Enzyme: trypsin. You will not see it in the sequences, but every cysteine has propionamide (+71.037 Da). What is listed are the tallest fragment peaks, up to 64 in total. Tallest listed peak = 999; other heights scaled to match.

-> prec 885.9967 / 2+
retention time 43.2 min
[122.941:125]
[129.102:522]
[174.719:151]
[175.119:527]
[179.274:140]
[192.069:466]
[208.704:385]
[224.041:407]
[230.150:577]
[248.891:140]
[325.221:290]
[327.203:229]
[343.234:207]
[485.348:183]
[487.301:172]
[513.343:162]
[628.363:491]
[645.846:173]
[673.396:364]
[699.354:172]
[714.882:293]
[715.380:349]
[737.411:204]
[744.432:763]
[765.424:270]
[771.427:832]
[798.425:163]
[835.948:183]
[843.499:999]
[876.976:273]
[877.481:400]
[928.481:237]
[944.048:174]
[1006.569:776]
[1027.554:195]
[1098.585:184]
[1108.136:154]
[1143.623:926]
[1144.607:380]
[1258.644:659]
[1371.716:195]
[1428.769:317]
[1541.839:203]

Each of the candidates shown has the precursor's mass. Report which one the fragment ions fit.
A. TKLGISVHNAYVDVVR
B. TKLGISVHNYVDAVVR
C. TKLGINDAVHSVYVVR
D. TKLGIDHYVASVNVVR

(D)
b and y ions matched in the spectrum: 10 for A, 10 for B, 11 for C and 21 for D.

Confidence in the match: firm
Peak labels: y1 175.119, b2 230.150, b3-H2O 325.221, b3 343.234, y4 487.301, b5 513.343, b6 628.363, y6 673.396, y13^2 714.882, y13^2 13C 715.380, y7 744.432, b7 765.424, y14^2 771.427, y8 843.499, prec-H2O^2 876.976, prec-NH3^2 877.481, b8 928.481, y9 1006.569, b9 1027.554, b10 1098.585, y10 1143.623, y11 1258.644, y12 1371.716, y13 1428.769, y14 1541.839